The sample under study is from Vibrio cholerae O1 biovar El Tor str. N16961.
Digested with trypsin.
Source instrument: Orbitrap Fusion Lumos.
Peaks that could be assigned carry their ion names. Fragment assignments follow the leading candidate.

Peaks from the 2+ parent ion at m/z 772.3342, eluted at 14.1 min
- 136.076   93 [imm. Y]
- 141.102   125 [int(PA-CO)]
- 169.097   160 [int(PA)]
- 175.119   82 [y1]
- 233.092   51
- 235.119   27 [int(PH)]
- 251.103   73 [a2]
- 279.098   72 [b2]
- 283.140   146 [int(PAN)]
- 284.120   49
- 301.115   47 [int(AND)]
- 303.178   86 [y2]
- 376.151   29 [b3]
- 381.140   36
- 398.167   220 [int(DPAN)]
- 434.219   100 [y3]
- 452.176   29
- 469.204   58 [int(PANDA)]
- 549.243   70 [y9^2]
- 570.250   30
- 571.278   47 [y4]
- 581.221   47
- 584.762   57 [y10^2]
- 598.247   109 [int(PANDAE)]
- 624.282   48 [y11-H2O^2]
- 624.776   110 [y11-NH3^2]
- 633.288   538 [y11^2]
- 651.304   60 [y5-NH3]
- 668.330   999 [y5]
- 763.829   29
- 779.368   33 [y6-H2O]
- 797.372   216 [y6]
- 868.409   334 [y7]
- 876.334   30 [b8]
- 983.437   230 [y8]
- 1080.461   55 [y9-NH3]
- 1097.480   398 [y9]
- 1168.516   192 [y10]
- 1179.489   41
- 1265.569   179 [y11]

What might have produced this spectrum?
#1 YDPANDAEPHMQR	99%

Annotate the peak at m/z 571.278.
Peak at m/z 571.278, assigned y4: the last 4 residues (HMQR), charge 1+.

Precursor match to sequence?
Compared with the calculated m/z (772.3333), the error amounts to +1.1 ppm.

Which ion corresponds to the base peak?
m/z 668.330 is due to y5, that is, the last 5 residues (PHMQR), charge 1+.